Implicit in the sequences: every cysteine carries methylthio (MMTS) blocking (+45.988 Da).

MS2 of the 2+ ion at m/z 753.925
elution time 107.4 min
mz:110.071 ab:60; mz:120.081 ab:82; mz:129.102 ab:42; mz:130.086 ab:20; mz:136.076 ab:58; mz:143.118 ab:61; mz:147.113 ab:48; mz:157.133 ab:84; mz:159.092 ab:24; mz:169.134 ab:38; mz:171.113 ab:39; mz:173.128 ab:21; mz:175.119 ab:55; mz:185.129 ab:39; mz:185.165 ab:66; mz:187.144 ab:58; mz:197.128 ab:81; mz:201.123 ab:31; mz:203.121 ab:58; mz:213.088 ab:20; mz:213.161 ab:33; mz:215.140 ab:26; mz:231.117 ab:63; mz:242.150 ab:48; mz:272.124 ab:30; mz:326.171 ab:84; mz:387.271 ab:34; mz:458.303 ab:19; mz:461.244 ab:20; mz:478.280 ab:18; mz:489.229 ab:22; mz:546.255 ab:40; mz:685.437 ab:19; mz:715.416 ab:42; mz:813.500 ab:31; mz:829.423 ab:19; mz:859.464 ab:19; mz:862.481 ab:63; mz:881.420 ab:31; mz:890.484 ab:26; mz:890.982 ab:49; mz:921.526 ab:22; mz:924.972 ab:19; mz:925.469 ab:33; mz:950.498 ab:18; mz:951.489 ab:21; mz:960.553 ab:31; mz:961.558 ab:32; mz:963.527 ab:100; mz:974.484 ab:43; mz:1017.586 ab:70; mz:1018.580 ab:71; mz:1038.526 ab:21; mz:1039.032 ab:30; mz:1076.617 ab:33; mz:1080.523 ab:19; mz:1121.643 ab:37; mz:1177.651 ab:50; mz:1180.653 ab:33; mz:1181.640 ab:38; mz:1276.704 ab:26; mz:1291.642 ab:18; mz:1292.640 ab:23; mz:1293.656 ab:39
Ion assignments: 963.527 y9, 120.081 imm F, 231.117 b2, 862.481 y8, 203.121 a2, 175.119 y1, 1177.651 y11, 715.416 y7, 1076.617 y10, 272.124 GDV internal, 1276.704 y12
Hits: {"MVVTLTFGDVVAVR": "99%"}
Modified residues: none | Calculated monoisotopic mass: 1505.8276 Da | Intensity explained: 24% | Cleavages seen: 7 of 13 | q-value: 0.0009 | Source protein: Fatty acid-binding protein, brain (Fabp7, P55051) | Position in protein: 114-127 | Protein's organism: Rattus norvegicus | Neutral mass: 1505.835 Da

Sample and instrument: The sample material stems from Rattus norvegicus. Sample details: strain: BXH6 recombinant inbred; material: liver; genotype: wild type. The protein sample was treated with trypsin for digestion. For these measurements the instrument was Orbitrap Exploris 480 and fragmentation was done by HCD.